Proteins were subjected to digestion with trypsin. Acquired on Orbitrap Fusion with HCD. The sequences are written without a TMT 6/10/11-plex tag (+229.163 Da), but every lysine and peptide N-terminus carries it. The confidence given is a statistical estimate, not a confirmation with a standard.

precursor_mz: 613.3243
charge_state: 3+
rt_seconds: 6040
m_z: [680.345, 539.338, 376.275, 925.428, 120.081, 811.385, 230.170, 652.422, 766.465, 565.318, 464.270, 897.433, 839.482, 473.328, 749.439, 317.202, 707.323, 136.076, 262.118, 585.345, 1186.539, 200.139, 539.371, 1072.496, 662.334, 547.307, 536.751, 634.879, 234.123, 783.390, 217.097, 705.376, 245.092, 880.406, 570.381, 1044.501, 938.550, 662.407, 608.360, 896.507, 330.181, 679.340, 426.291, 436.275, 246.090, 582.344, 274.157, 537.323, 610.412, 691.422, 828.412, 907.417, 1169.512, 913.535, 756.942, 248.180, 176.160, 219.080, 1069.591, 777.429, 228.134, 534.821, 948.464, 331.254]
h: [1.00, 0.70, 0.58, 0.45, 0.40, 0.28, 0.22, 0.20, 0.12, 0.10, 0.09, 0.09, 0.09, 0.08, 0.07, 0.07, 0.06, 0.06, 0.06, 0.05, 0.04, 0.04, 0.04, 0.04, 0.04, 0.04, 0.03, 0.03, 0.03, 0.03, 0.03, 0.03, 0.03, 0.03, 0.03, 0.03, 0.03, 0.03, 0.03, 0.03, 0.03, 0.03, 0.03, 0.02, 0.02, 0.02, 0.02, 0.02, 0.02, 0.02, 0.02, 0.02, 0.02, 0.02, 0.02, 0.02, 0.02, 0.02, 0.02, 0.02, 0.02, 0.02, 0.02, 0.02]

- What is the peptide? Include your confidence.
  SFTDMNFNLYK
Confidence: firm

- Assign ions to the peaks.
  y(1): 376.275
y(2): 539.338
y(3): 652.422
y(4): 766.465
y(5): 913.535
b(1): 317.202
b(2): 464.270
b(3): 565.318
b(4): 680.345
b(5): 811.385
b(6): 925.428
b(7): 1072.496
b(8): 1186.539
y(4)-17: 749.439
y(5)-17: 896.507
y(9)-17^2: 679.340
b(3)-18: 547.307
b(4)-18: 662.334
b(6)-18: 907.417
b(8)-17: 1169.512
a(2): 436.275
a(3): 537.323
a(5): 783.390
a(6): 897.433
a(7): 1044.501
internal NL-28: 200.139
internal NL: 228.134
internal NF-28: 234.123
internal MN: 246.090
internal NF: 262.118
imm. F: 120.081
imm. Y: 136.076
cleaved tag: 230.170